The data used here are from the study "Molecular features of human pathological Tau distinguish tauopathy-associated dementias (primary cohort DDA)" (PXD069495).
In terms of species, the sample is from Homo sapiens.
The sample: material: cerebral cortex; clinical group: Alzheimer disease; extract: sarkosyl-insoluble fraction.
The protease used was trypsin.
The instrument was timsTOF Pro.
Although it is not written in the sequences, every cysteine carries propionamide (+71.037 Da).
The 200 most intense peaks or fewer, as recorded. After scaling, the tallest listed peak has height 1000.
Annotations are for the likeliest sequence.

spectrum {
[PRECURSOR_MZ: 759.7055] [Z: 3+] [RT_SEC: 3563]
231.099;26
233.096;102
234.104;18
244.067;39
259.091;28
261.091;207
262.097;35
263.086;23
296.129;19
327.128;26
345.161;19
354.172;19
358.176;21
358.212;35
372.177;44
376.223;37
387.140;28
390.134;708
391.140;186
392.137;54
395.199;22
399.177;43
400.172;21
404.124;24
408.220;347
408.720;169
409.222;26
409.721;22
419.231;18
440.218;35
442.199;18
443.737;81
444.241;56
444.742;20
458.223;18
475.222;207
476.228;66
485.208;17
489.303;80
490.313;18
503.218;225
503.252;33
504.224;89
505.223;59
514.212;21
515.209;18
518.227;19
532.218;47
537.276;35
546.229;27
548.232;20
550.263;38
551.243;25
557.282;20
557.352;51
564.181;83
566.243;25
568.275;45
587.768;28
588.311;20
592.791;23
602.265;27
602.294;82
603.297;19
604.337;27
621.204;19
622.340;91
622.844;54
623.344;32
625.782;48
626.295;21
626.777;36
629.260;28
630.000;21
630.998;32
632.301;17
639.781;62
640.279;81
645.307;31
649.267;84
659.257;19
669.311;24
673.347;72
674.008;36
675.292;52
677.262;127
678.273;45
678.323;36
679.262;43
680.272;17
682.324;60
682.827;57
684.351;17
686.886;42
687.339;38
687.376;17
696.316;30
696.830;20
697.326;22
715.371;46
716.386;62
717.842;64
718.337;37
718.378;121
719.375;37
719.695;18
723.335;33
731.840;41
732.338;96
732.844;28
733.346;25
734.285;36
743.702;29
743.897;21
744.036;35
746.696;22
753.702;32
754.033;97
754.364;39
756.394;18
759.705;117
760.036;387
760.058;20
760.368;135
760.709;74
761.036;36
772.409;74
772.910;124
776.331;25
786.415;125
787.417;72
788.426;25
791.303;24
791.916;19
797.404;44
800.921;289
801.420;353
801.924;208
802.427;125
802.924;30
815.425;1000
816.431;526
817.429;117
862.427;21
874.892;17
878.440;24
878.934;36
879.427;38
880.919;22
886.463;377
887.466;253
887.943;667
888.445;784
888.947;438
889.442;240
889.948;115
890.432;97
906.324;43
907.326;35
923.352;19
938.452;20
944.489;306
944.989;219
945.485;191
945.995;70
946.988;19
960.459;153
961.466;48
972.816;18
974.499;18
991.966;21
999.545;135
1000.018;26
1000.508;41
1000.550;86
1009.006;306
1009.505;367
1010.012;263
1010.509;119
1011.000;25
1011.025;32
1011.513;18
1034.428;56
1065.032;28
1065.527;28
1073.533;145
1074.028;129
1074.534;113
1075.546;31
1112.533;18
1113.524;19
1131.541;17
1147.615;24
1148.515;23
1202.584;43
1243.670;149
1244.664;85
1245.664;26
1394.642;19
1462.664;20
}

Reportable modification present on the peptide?
None.

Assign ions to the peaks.
y3 +QTK 376.223; y4 +L 489.303; y5 +D 604.337; y6 +N 718.378; y7 +P 815.425; y7^2+ 408.220; y8 +A 886.463; y8^2+ 443.737; y9 +L 999.545; y11 +PF 1243.670; y11^2+ 622.340; y13^2+ +DK 743.897; y14^2+ +G 772.409; y15^2+ +G 800.921; y16^2+ +C 887.943; y17^2+ +I 944.489; y18^2+ +E 1009.006; y19^2+ +E 1073.533; b2 +ME 261.091; b3 +E 390.134; b4 +I 503.218; b5 +C 677.262; b6 +G 734.285; b7 +G 791.303; b8 +D 906.324; b9 +K 1034.428; b10^2+ +P 566.243; b11^2+ +F 639.781; b12^2+ +L 696.316; b13 +A 1462.664; b13^2+ 731.840; y3-H2O 358.212; y7-H2O 797.404; y15-H2O^2+ 791.916; y16-H2O^2+ 878.934; y18-NH3^2+ 1000.508; y19-NH3^2+ 1065.032; b4-H2O 485.208; b5-H2O 659.257; b13-NH3^2+ 723.335; a2 233.096; a4 475.222; a5 649.267; p-H2O^3+ 753.702; p-NH3^3+ 754.033; p^3+ 759.705; internal-EE-CO 231.099; internal-EE 259.091; internal-PND 327.128; internal-ICG 345.161; internal-EEI 372.177; internal-CGGD 404.124; internal-DLQT 458.223; internal-PNDLQ 568.275; b2 isotope 262.097; b3 isotope 391.140; y7^2+ isotope 408.720; y7^2+ 2nd isotope 409.222; y7^2+ 3rd isotope 409.721; y8^2+ isotope 444.241; y8^2+ 2nd isotope 444.742; a4 isotope 476.228; b4 isotope 504.224; b4 2nd isotope 505.223; y11^2+ isotope 622.844; y11^2+ 2nd isotope 623.344; b11^2+ isotope 640.279; y6 isotope 719.375; p-NH3^3+ isotope 754.364; y14^2+ isotope 772.910; y15^2+ isotope 801.420; y15^2+ 2nd isotope 801.924; y15^2+ 3rd isotope 802.427; y7 isotope 816.431; y7 2nd isotope 817.429; y8 isotope 887.466; y16^2+ isotope 888.445; y16^2+ 2nd isotope 888.947; y16^2+ 3rd isotope 889.442; b8 isotope 907.326; y17^2+ isotope 944.989; y17^2+ 2nd isotope 945.485; y17^2+ 3rd isotope 945.995; y9 isotope 1000.550; y18^2+ isotope 1009.505; y18^2+ 2nd isotope 1010.012; y18^2+ 3rd isotope 1010.509; y19-NH3^2+ isotope 1065.527; y19^2+ isotope 1074.028; y19^2+ 2nd isotope 1074.534; y11 isotope 1244.664; y11 2nd isotope 1245.664

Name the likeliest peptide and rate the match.
MEEICGGDKPFLAPNDLQTK
Estimated probability: 99%
Other contenders: n/a

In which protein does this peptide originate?
Atlastin-1 (ATL1, Q8WXF7), residues 371 to 390.

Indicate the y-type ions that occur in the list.
y3, y4, y5, y6, y7, y8, y9, y11, y13, y14, y15, y16, y17, y18 and y19.

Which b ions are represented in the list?
b2, b3, b4, b5, b6, b7, b8, b9, b10, b11, b12 and b13.

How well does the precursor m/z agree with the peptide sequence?
From the calculated m/z, 759.7012, an error of +5.7 ppm follows.